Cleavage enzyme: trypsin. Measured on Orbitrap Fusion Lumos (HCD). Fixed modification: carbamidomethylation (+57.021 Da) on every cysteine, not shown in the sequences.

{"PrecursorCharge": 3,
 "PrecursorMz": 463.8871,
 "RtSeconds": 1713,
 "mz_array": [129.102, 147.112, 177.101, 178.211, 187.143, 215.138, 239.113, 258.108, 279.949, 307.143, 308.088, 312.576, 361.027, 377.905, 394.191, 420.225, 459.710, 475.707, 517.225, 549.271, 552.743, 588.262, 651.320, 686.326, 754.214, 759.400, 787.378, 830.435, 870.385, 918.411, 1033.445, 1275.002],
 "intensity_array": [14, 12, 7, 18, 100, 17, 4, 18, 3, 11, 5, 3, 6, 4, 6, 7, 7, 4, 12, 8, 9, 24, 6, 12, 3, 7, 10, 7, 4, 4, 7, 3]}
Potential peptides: {"TLAADMTHEICK": "99%"}
Modifications: only the fixed ones
Error: -2.4 ppm
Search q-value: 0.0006
Ions assigned:
a2 187.143
y10^2 588.262
int(AAD) 258.108
b2 215.138
y1-18 129.102
y8^2 517.225
y1 147.112
y5 686.326
y2 307.143
y6 787.378
y9^2 552.743
y4 549.271
y7^2 459.710
y8 1033.445
y3 420.225
y6^2 394.191
y7 918.411
int(TH) 239.113